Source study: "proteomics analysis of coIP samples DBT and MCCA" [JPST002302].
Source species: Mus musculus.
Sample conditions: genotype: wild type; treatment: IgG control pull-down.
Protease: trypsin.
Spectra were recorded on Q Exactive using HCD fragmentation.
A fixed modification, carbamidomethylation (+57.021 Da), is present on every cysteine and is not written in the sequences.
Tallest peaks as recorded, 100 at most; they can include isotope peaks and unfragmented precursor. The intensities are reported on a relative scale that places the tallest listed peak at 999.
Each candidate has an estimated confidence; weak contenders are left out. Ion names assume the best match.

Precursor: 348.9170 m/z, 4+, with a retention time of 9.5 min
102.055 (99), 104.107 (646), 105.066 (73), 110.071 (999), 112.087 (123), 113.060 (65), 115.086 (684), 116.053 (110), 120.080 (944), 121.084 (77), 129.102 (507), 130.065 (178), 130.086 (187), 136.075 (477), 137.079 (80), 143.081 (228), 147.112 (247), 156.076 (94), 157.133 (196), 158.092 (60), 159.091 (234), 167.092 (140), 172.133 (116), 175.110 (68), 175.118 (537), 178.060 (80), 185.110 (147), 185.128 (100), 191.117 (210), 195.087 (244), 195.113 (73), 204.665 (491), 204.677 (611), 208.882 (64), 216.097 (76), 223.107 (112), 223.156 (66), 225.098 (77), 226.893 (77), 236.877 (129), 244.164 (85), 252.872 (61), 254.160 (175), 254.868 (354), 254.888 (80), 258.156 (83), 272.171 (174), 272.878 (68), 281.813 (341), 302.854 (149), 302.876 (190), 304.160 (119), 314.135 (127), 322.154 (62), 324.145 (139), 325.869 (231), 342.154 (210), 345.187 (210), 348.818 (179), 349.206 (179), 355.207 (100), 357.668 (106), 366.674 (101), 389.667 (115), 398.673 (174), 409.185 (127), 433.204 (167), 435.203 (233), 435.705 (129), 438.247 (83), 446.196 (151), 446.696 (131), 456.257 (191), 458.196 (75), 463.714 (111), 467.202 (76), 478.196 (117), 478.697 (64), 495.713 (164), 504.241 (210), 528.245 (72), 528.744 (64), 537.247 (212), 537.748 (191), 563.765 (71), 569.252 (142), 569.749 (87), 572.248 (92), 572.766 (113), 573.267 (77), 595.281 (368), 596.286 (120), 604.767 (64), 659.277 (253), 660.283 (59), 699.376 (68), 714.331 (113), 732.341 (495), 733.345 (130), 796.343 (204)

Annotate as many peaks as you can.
[(110.071, "immonium H"), (112.087, "immonium R-NH3"), (120.080, "immonium F"), (121.084, "immonium F 13C"), (136.075, "immonium Y"), (137.079, "immonium Y 13C"), (157.133, "a2"), (158.092, "y1-NH3"), (175.118, "y1"), (185.128, "b2"), (258.156, "y2-CH4SO"), (322.154, "y2"), (342.154, "internal-FGH"), (345.187, "y3-CH4SO"), (366.674, "y6-CH4SO(2+)"), (389.667, "y6-H2O(2+)"), (398.673, "y6(2+)"), (409.185, "y3"), (435.203, "y7-CH4SO(2+)"), (435.705, "y7-CH4SO(2+) 13C"), (458.196, "y7-H2O(2+)"), (463.714, "y8-CH4SO(2+)"), (467.202, "y7(2+)"), (495.713, "y8(2+)"), (537.247, "y9-CH4SO(2+)"), (537.748, "y9-CH4SO(2+) 13C"), (569.252, "y9(2+)"), (569.749, "y9(2+) 13C"), (572.248, "y4"), (572.766, "y10-CH4SO(2+)"), (573.267, "y10-CH4SO(2+) 13C"), (595.281, "y5-CH4SO"), (596.286, "y5-CH4SO 13C"), (604.767, "y10(2+)"), (659.277, "y5"), (660.283, "y5 13C"), (732.341, "y6-CH4SO"), (733.345, "y6-CH4SO 13C"), (796.343, "y6")]

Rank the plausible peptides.
IAAFGHHSYSM(ox)R
Estimated confidence: near certain, 99%
Lower-ranked matches: -

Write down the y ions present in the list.
y1, y2, y3, y4, y5, y6, y7, y8, y9 and y10.

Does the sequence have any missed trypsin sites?
No, none.